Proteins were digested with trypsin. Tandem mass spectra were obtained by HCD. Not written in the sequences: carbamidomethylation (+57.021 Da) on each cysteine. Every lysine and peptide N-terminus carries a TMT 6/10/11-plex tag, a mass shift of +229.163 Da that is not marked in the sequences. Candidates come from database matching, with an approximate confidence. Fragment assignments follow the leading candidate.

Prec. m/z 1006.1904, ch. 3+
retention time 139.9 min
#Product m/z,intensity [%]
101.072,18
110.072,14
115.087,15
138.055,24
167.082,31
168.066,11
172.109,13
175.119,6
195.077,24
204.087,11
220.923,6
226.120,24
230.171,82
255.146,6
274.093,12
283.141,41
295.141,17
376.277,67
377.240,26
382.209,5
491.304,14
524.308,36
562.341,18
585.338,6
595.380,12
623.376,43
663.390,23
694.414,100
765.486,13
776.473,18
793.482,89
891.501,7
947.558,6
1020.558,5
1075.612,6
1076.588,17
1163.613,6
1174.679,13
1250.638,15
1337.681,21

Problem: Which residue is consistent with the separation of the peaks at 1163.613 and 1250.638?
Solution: The difference is 87.025, which corresponds to serine (S), residue mass 87.032.

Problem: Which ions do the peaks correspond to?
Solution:
376.28 y_1
491.30 y_2
562.34 y_3
663.39 y_4
776.47 y_5
891.50 y_6
1076.59 y_9
1163.61 y_10
1250.64 y_11
1337.68 y_12
377.24 b_1
524.31 b_2
623.38 b_3
694.41 b_4
793.48 b_5
947.56 b_7
1075.61 b_8
1174.68 b_9
595.38 a_3
765.49 a_5
226.12 int PQ
283.14 int PGQ
382.21 int VPGQ
101.07 imm Q
230.17 cleaved tag

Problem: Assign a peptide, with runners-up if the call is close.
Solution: FFVAVPGQVIS[Phospho]PQSSSGGADLTADK
How sure: high, 98%
Also possible: none in contention

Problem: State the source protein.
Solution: C-Jun-amino-terminal kinase-interacting protein 4 (Spag9, Q58A65), residues 1228 to 1252.

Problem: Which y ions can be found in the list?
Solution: y1, y2, y3, y4, y5, y6, y9, y10, y11 and y12.